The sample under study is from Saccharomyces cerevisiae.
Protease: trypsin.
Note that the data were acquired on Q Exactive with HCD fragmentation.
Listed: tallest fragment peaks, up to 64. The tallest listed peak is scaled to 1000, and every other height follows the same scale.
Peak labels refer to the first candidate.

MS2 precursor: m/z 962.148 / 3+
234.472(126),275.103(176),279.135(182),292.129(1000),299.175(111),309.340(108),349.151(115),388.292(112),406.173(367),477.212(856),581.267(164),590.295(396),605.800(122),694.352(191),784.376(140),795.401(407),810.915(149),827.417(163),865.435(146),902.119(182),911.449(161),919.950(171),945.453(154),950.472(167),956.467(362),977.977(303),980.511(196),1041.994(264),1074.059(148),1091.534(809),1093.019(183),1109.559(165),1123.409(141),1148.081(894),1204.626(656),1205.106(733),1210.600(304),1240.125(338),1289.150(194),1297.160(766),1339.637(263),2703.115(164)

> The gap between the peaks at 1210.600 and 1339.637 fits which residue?
A difference of 129.037 is observed; it matches glutamate (E), residue mass 129.043.

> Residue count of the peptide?
Length: 23 residues.

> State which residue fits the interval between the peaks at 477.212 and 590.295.
gap=113.083; residue=leucine or isoleucine (L/I); residue mass=113.084

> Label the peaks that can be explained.
y4 581.267 | y5 694.352 | y6 795.401 | y7 980.511 | y8 1109.559 | y9 1210.600 | y9(2+) 605.800 | y10 1339.637 | y14(2+) 919.950 | y16(2+) 1041.994 | y17(2+) 1091.534 | y18(2+) 1148.081 | y19(2+) 1204.626 | y20(2+) 1240.125 | y21(2+) 1297.160 | b2 292.129 | b3 406.173 | b4 477.212 | b5 590.295 | y14-17(2+) 911.449 | b2-17 275.103 | precursor-17(3+) 956.467

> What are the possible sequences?
YQNAIIVEDKEELETEK(+57.02)TIYNER 90%

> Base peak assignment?
The signal at m/z 292.129 corresponds to b2, namely the first 2 residues (YQ), charge 1+.

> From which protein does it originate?
5'-3' exoribonuclease 1 (XRN1, P22147), residues 485 to 507.

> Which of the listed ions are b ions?
b2, b3, b4 and b5.

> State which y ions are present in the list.
y4, y5, y6, y7, y8, y9, y10, y14, y16, y17, y18, y19, y20 and y21.